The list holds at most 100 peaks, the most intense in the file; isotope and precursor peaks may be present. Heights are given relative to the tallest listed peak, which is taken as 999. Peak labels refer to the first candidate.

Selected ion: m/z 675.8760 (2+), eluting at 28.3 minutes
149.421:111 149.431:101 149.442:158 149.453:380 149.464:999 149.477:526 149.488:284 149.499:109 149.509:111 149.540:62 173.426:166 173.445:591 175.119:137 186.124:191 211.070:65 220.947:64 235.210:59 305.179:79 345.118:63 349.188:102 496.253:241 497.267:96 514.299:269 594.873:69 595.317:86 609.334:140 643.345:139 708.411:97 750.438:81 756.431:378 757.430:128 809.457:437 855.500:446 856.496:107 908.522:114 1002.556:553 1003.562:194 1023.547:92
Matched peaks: 175.119: y1+ +R, 514.299: y4+ +PLE, 643.345: y5+ +E, 756.431: y6+ +I, 855.500: y7+ +V, 1002.556: y8+ +F, 349.188: b3+ +YGK, 496.253: b4+ +F, 595.317: b5+ +V, 708.411: b6+ +I, 497.267: y4-NH3+, 757.430: y6+ iso1, 856.496: y7+ iso1, 1003.562: y8+ iso1
First choice: YGKFVIEPLER
Probability correct: 99%
Next best: n/a
PTMs: none | Formula: C64H99N15O17 | Calculated monoisotopic mass: 1349.7343 Da | Share of listed intensity explained: 37% | Bond coverage: 6 of 10 | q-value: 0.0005 | Source protein: DNA-directed RNA polymerase subunit alpha (rpoA, Q18CI5) | Residues: 20-30 | Protein's organism: Clostridioides difficile | Order not shown by the fragments: Y1-K3, P8-E10

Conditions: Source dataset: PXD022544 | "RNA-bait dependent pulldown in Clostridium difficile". The sample under study is from Clostridioides difficile 630. Conditions of this sample: strain: 630; material: cell lysate; extract: RNA-bait pull-down eluate (streptavidin beads). enzyme=trypsin. Recorded with HCD fragmentation (instrument: Orbitrap Fusion).